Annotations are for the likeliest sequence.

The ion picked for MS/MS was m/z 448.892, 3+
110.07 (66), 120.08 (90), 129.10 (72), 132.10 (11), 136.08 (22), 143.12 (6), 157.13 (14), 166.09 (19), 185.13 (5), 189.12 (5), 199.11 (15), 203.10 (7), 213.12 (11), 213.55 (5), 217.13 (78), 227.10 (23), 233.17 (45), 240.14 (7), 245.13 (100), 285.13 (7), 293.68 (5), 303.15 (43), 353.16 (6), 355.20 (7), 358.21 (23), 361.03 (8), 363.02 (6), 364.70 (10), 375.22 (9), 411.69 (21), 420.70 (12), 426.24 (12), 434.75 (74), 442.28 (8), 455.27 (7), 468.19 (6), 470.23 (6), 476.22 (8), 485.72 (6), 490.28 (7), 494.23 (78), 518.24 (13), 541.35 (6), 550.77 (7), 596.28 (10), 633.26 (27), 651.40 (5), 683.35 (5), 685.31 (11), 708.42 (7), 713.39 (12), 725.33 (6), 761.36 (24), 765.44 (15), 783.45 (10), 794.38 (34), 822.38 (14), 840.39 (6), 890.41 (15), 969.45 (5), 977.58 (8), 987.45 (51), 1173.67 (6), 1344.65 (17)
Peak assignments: y1 (166.09), y2 (303.15), y4 (518.24), y5 (633.26), y6 (761.36), y7 (890.41), y8 (987.45), y8^2 (494.23), y9^2 (550.77), b2 (245.13), b3 (358.21), b4 (455.27), y2-H2O (285.13), y8-H2O (969.45), y8-NH3^2 (485.72), a2 (217.13), int PE-CO (199.11), int PE (227.10), int SQH (353.16), int PEK (355.20), int DSQH (468.19), int PEKD (470.23), int PEKDSQ (685.31), immonium H (110.07), immonium F (120.08)
Possible identities:
1) PFIPEKDSQHF, 0.99
Mods: none; Molecular formula: C63H89N15O18; Calculated mass: 1343.6510 Da; Organism: Homo sapiens; Order not shown by the fragments: P1-F2, S8-Q9

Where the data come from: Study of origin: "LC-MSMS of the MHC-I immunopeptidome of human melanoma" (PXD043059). The sample is from Homo sapiens. The sample: extract: MHC class I immunoprecipitated peptides. The peptides under study were measured in the absence of a protease digestion step. Instrument | orbitrap.